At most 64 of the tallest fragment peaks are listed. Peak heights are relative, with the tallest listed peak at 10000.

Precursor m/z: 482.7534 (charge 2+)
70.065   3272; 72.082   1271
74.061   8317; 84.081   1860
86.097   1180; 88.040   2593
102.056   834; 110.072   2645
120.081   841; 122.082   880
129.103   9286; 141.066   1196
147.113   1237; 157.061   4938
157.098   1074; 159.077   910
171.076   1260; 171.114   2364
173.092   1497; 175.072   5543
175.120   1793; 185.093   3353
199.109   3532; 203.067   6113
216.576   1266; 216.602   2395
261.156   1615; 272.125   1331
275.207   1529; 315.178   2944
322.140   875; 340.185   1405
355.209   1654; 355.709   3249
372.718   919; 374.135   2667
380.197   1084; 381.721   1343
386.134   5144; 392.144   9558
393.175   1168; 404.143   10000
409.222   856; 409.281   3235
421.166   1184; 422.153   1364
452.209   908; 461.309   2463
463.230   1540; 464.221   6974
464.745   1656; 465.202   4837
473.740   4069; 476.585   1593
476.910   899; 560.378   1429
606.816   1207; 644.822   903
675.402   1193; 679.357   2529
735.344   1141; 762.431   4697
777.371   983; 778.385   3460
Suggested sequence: SDSDVSVKK
Conf.: high, 99%
Mods: none
Molecular formula: C39H69N11O17
Theoretical neutral mass: 963.4873 Da
Precursor error: +5.1 ppm
Share of listed intensity explained: 27%
Bond coverage: 6 of 8
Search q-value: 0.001
Protein match: Hepatoma-derived growth factor-related protein 2 (HDGFL2, Q7Z4V5)
Location: 264-272
Order taken from the database: S1-D2, S6-V7
Identified fragments: imm V (72.08), imm K-NH3 (84.08), imm D (88.04), y1-H2O+ (129.10), y1+ (147.11), a2+ (175.07), b2+ (203.07), y2+ (275.21), y7-H2O++ (372.72), y7++ (381.72), y4+ (461.31), parent-H2O++ (473.74), y5+ (560.38), y6+ (675.40), y7+ (762.43)

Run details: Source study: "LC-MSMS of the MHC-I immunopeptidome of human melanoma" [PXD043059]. Species of origin: Homo sapiens. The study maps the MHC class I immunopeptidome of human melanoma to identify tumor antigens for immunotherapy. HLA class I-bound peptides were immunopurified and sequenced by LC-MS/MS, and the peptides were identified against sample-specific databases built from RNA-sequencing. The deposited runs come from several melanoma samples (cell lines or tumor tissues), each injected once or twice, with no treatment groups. Conditions of this sample: extract: MHC class I immunoprecipitated peptides. No protease step here; the peptides were measured undigested. Measured on orbitrap.